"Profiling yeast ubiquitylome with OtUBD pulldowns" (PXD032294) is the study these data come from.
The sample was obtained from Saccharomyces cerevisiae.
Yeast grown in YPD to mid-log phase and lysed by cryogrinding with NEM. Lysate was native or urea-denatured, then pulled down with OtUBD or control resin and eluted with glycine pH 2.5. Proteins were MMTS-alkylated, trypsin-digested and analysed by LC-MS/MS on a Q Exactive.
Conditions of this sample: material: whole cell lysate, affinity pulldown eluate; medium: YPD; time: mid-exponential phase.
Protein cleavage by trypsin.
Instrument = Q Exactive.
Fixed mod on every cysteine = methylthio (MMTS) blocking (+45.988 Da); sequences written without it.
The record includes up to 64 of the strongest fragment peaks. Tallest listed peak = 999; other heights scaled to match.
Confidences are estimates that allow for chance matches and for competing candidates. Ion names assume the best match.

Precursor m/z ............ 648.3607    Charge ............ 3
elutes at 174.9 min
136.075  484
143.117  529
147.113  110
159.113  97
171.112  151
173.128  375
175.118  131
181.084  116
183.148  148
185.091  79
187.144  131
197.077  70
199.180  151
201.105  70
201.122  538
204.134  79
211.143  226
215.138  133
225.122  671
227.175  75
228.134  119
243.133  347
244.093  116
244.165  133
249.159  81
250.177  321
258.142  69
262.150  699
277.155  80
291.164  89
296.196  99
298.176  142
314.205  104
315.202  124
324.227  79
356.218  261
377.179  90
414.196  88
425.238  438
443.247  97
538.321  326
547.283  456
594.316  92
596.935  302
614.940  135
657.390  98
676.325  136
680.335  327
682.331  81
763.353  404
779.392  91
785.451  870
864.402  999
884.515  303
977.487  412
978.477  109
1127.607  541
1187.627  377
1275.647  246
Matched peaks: 175.118 = y1+ | 262.150 = y2+ | 377.179 = y3+ | 547.283 = y5+ | 676.325 = y6+ | 763.353 = y7+ | 864.402 = y8+ | 977.487 = y9+ | 1187.627 = y11+ | 594.316 = y11++ | 243.133 = b2+ | 356.218 = b3+ | 443.247 = b4+ | 225.122 = b2-H2O+ | 425.238 = b4-H2O+ | 538.321 = b5-H2O+ | 215.138 = a2+ | 143.117 = internal GL-CO | 171.112 = internal GL | 173.128 = internal IS-CO | 183.148 = internal PL-CO | 185.091 = internal SP | 199.180 = internal LI-CO | 201.122 = internal IS | 211.143 = internal PL | 227.175 = internal LI | 296.196 = internal LIS-H2O | 298.176 = internal LSP | 314.205 = internal LIS | 324.227 = internal PLI
Best hit: [+42.0106]-SLISILSPLITSEGLDSR
Chance of being right: 99%
Competing matches: n/a
Modifications: acetylation on the N-terminus | Calculated mass: 1942.0623 Da | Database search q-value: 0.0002 | Neutral mass: 1942.060 Da | Order not fixed by the main ion series: S1-L2, I5-S7, P8-L9, G14-L15